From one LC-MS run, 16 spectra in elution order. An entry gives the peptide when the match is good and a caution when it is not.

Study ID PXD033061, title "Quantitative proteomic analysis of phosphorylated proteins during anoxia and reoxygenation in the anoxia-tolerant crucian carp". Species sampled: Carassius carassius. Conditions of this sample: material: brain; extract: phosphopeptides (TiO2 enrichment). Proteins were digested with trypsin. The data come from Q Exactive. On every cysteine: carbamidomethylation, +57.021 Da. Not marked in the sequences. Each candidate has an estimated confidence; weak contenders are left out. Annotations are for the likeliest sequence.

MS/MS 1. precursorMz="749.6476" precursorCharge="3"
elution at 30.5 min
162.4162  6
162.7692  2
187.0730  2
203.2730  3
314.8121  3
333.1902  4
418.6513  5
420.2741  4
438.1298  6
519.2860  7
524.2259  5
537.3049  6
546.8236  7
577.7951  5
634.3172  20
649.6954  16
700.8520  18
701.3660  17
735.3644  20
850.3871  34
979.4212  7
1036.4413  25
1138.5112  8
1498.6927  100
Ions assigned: 333.1902 [y3]; 519.2860 [y5]; 537.3049 [b5-H3PO4]; 634.3172 [y6]; 735.3644 [y7]; 850.3871 [y8]; 979.4212 [y9]; 1036.4413 [y10]
Assignment: KS[Phospho]PLEEDSGSTGEDTDSVASR [likely]; or KSPLEEDS[Phospho]GSTGEDTDSVASR [unlikely]
The fragments leave the site open.

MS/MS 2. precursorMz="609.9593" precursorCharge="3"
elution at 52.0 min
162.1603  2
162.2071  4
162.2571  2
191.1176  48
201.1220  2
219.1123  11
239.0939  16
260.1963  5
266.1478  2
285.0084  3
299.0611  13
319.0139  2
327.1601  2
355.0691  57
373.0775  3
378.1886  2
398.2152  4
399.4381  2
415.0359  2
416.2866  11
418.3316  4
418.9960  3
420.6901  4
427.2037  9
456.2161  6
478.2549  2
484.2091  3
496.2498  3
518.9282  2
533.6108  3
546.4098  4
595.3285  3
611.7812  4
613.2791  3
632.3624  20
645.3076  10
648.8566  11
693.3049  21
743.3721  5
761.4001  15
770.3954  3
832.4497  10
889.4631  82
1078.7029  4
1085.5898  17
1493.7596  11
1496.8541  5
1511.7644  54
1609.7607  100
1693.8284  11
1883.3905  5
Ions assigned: 191.1176 [a2]; 219.1123 [b2]; 260.1963 [y2]; 416.2866 [y4]; 632.3624 [y6]; 645.3076 [b7-H3PO4]; 761.4001 [y7]; 832.4497 [y8]; 889.4631 [y9]; 1085.5898 [y11]; 1511.7644 [y16-H3PO4]; 1609.7607 [y16]
Assignment: AFGGRSS[Phospho]PVGAESEGVIK [likely]; or AFGGRS[Phospho]SPVGAESEGVIK [unlikely]
The fragments leave the site open.

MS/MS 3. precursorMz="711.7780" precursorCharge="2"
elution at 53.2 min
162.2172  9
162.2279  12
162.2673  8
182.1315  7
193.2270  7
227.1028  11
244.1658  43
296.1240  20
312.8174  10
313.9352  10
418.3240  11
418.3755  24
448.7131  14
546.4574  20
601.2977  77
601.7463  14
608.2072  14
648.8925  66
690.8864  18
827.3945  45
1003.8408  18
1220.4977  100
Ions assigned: 227.1028 [int(PE)]; 244.1658 [y2]; 448.7131 [y8-H3PO4²⁺]; 601.2977 [y5]; 601.7463 [y10-H2O²⁺]; 827.3945 [y7]; 1220.4977 [y10]
Assignment: DSPES[Phospho]PEPEMPK [probable]

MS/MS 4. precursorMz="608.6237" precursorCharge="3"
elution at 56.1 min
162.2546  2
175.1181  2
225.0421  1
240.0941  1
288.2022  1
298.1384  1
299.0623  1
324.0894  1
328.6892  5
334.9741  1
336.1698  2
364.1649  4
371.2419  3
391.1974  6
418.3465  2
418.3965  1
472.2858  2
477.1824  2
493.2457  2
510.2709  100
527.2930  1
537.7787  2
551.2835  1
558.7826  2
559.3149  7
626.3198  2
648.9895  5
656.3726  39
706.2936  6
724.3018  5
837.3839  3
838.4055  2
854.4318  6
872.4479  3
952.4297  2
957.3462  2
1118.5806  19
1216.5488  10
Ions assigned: 175.1181 [y1]; 328.6892 [y6²⁺]; 371.2419 [y3]; 472.2858 [y4]; 559.3149 [y5]; 626.3198 [b6-H3PO4]; 656.3726 [y6]; 706.2936 [b6-H2O]; 724.3018 [b6]; 837.3839 [b7]; 854.4318 [b8-H3PO4]; 872.4479 [y8]
Assignment: RLS[Phospho]DTALDSEPSTPVR [probable]; or RLSDT[Phospho]ALDSEPSTPVR [unlikely]
The fragments leave the site open.

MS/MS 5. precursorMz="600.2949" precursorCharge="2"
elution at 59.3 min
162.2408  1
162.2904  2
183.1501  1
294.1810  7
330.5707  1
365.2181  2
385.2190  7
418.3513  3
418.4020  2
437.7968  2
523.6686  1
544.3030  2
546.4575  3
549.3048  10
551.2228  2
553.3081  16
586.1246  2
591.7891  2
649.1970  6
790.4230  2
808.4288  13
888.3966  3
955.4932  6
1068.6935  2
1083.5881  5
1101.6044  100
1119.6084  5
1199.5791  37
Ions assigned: 294.1810 [y2]; 365.2181 [y3]; 385.2190 [b3]; 549.3048 [y5]; 553.3081 [b5-H3PO4]; 591.7891 [p-NH3²⁺]; 808.4288 [b8-H3PO4]; 888.3966 [b8-H2O]; 955.4932 [b9-H3PO4]; 1199.5791 [p]
Assignment: RIDVS[Phospho]PSAFK [confident]

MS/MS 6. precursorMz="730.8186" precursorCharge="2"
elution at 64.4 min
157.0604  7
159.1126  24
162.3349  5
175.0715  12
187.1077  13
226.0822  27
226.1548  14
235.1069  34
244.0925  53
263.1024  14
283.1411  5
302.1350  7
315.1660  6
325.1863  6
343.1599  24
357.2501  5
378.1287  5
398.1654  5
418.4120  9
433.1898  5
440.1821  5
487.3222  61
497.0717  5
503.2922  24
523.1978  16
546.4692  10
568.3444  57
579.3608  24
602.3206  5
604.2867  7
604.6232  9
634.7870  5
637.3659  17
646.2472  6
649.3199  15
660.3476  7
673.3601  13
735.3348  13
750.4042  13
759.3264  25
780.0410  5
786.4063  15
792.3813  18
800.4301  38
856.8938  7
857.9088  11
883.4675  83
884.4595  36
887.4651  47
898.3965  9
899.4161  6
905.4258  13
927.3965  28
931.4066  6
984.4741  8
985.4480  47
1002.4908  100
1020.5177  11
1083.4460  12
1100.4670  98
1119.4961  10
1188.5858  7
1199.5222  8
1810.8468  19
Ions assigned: 157.0604 [b2-H2O]; 159.1126 [int(SV-CO)]; 175.0715 [b2]; 187.1077 [int(SV)]; 226.1548 [y2-H2O]; 244.0925 [b3-H2O]; 302.1350 [int(SVD)]; 325.1863 [int(PNL)]; 343.1599 [b4-H2O]; 357.2501 [y3]; 568.3444 [y5]; 634.7870 [y11-H2O²⁺]; 637.3659 [y6-H3PO4]; 735.3348 [y6]; 800.4301 [y7-H3PO4]; 887.4651 [y8-H3PO4]; 898.3965 [y7]; 985.4480 [y8]; 1002.4908 [y9-H3PO4]; 1083.4460 [y9-NH3]; 1100.4670 [y9]; 1119.4961 [b11-H3PO4]; 1188.5858 [y11-H3PO4]; 1199.5222 [y10]
Assignment: SSSVDSYS[Phospho]PNLPK [confident]

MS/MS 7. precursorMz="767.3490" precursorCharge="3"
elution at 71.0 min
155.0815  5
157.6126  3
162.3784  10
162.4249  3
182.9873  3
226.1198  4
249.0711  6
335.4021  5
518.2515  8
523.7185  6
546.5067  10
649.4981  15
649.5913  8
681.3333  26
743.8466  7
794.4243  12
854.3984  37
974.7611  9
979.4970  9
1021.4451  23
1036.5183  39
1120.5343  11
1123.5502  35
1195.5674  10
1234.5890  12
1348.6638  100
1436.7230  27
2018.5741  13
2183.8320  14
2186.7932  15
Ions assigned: 155.0815 [int(GP)]; 681.3333 [y5]; 794.4243 [y6]; 854.3984 [b10-H3PO4]; 979.4970 [y8]; 1036.5183 [y9]; 1123.5502 [y10]; 1234.5890 [y12-NH3]; 1348.6638 [y13]
Assignment: S[Phospho]KSVDGGGPSPGASGGQLCQFVK [possible]; or SKSVDGGGPS[Phospho]PGASGGQLCQFVK [unlikely]; or SKS[Phospho]VDGGGPSPGASGGQLCQFVK [unlikely]
The fragments leave the site open.

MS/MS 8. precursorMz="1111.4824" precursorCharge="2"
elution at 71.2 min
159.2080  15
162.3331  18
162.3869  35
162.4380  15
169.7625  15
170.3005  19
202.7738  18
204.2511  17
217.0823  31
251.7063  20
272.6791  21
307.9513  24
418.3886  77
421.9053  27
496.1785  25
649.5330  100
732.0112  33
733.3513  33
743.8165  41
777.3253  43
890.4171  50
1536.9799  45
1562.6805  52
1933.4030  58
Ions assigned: 217.0823 [b2]; 777.3253 [y6]; 890.4171 [y7]
Assignment: SELEDSPDGSSDIIEEEQSR [possible]

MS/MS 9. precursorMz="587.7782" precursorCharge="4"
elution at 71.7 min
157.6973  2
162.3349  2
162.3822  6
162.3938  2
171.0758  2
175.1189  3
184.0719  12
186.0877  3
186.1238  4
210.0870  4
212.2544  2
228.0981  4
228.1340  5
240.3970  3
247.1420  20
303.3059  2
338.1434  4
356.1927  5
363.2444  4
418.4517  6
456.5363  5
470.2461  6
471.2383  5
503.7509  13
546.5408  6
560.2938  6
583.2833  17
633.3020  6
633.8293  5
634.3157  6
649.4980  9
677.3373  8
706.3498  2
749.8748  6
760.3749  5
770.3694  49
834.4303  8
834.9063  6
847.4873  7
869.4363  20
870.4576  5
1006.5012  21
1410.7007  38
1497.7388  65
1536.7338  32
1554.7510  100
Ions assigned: 171.0758 [b2-H3PO4]; 175.1189 [y1]; 186.0877 [int(GQ)]; 228.0981 [b3-H3PO4]; 228.1340 [int(LN)]; 356.1927 [int(QLN)]; 470.2461 [y4]; 503.7509 [y8²⁺]; 560.2938 [y9²⁺]; 583.2833 [p-H2O⁴⁺]; 633.3020 [y5]; 633.8293 [y10²⁺]; 677.3373 [y11²⁺]; 770.3694 [y6]; 834.4303 [y15²⁺]; 869.4363 [y7]; 1006.5012 [y8]; 1410.7007 [y12]; 1497.7388 [y13]; 1536.7338 [y14-H2O]; 1554.7510 [y14]
Assignment: S[Phospho]TGQLNLGSGSFLHVHYSHAR [possible]; or ST[Phospho]GQLNLGSGSFLHVHYSHAR [possible]
The fragments leave the site open.

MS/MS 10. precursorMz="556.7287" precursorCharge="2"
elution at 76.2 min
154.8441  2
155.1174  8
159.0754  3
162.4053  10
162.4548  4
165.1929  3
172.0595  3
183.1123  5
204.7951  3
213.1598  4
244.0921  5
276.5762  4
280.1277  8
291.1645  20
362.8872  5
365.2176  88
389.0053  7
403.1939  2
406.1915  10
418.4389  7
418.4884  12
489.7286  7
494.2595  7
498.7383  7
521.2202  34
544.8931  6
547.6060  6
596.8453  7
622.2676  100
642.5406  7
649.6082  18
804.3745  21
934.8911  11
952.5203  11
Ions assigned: 183.1123 [a2]; 280.1277 [b3-H3PO4]; 291.1645 [y3]; 406.1915 [y4]; 494.2595 [b5-H3PO4]; 521.2202 [y5]; 622.2676 [y6]; 804.3745 [y8-H3PO4]
Assignment: [Gln->pyro-Glu]-QVS[Phospho]LTDDGSK [confident]

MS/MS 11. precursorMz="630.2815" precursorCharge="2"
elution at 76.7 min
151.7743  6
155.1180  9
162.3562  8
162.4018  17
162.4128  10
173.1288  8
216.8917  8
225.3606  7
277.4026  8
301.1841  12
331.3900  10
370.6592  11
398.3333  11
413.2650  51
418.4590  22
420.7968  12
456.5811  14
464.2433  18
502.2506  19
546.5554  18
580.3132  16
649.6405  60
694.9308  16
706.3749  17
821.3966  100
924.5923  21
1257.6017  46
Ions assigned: 301.1841 [y3]; 464.2433 [y4]; 502.2506 [y9-H3PO4²⁺]; 706.3749 [y6]; 821.3966 [y7]
Assignment: ASS[Phospho]LDELYGPK [possible]; or AS[Phospho]SLDELYGPK [possible]
The fragments leave the site open.

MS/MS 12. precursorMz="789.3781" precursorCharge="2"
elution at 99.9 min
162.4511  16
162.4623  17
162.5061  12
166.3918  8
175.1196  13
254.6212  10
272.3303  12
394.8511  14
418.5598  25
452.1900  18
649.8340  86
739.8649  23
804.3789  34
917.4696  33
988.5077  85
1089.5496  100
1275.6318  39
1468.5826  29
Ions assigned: 175.1196 [y1]; 804.3789 [y7]; 917.4696 [y8]; 988.5077 [y9]; 1089.5496 [y10]; 1275.6318 [y11]
Assignment: SSQWTALNEALSDR [probable]

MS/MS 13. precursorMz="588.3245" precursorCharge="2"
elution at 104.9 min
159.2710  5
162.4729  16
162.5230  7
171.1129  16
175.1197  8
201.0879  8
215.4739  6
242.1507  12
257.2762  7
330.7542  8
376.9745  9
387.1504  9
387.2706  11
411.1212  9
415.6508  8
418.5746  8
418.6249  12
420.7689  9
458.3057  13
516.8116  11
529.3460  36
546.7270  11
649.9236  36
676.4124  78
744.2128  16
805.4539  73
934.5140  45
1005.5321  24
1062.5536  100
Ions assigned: 171.1129 [b2]; 175.1197 [y1]; 201.0879 [int(AE)]; 242.1507 [b3]; 387.1504 [int(GAEE)]; 387.2706 [y3]; 458.3057 [y4]; 529.3460 [y5]; 676.4124 [y6]; 805.4539 [y7]; 1005.5321 [y9]; 1062.5536 [y10]
Assignment: IGAEEFAALVR [confident]

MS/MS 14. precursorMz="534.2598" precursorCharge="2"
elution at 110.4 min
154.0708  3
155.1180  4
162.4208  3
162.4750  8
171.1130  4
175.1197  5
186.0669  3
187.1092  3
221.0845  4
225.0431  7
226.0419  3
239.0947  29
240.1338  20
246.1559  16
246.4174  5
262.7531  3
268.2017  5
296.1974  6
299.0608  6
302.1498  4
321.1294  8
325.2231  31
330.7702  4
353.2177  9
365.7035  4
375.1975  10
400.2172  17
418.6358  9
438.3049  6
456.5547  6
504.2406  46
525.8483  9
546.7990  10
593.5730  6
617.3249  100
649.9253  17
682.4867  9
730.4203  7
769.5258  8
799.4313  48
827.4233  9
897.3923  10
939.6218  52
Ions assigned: 171.1130 [b2]; 175.1197 [y1]; 240.1338 [b3-H3PO4]; 246.1559 [y2]; 353.2177 [b4-H3PO4]; 365.7035 [y6²⁺]; 375.1975 [y3]; 400.2172 [y7-H3PO4²⁺]; 504.2406 [y4]; 617.3249 [y5]; 730.4203 [y6]; 799.4313 [y7-H3PO4]
Assignment: GLS[Phospho]LLEEAR [confident]

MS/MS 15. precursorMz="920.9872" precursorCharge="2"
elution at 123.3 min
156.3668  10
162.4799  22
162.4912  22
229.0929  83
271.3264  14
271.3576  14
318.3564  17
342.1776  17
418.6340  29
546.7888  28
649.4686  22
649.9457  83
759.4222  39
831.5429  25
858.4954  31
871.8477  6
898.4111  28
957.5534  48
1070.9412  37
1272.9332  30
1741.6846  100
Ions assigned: 229.0929 [b2]; 342.1776 [b3]; 759.4222 [y7]; 858.4954 [y8]; 957.5534 [y9]
Assignment: NNINAEEVVVGDLVEVK [probable]

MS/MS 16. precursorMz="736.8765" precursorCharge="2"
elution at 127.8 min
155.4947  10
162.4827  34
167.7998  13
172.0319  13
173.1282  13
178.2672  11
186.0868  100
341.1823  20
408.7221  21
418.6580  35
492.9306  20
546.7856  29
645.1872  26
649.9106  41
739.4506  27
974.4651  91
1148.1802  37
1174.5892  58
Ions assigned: 186.0868 [b2]; 974.4651 [y8]; 1174.5892 [y10]
Assignment: ANLSLSESFFMVK [probable]